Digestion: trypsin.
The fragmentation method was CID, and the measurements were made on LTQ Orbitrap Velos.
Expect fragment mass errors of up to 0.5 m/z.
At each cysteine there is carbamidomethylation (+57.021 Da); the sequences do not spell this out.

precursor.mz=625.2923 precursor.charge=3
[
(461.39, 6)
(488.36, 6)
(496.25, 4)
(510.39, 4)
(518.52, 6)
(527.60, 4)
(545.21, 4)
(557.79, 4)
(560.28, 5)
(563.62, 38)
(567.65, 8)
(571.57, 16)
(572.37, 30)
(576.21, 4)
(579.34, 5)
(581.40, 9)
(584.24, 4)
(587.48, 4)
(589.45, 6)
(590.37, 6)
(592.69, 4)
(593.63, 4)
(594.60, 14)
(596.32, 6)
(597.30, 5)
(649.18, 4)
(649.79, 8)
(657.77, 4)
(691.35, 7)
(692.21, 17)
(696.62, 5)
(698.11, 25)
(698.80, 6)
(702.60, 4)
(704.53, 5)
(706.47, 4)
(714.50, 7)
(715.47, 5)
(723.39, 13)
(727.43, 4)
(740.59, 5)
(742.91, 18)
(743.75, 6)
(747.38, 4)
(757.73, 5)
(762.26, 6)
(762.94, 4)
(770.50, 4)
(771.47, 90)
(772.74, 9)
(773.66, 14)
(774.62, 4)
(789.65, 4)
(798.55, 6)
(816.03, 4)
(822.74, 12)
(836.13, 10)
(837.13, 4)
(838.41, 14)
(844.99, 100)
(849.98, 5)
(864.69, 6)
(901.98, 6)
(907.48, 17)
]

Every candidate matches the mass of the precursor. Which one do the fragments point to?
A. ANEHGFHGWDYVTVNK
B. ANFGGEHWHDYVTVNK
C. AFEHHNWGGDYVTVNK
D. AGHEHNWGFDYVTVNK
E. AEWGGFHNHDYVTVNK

B

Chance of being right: 99%
Fragment annotation:
y14++ 844.99
y13++ 771.47
y14+++ 563.62
y9-H2O++ 572.37
y12++ 742.91
y7 838.41
y6 723.39
y14-H2O++ 836.13
y9++ 581.40
y5 560.28